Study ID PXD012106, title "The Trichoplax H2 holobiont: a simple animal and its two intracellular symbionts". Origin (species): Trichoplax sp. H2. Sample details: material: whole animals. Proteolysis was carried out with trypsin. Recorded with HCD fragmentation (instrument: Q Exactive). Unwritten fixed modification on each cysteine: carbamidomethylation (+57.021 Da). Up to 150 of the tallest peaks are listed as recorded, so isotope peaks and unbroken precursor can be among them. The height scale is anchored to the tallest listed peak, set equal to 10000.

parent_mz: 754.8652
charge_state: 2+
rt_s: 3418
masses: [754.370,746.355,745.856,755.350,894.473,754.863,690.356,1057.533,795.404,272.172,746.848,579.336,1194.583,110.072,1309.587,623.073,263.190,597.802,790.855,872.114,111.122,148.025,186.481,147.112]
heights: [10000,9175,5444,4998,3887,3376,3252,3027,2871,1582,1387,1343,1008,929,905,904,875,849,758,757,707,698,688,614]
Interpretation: QADHYVSEGLHPR
Probability: 0.99
Modifications: none | Chemical formula: C65H97N21O21 | Theoretical neutral mass: 1507.7168 Da | Mass error: -0.6 ppm | Bond coverage: 6 of 12 | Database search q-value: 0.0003 | Order not shown by the fragments: Q1-D3, S7-E8, G9-H11, P12-R13
Matched peaks:
110.072,immonium H
272.172,y2
579.336,y5
597.802,y10++
690.356,y6-H2O
745.856,precursor-H2O++
746.355,precursor-NH3++
754.863,precursor++
795.404,y7
894.473,y8
1057.533,y9
1194.583,y10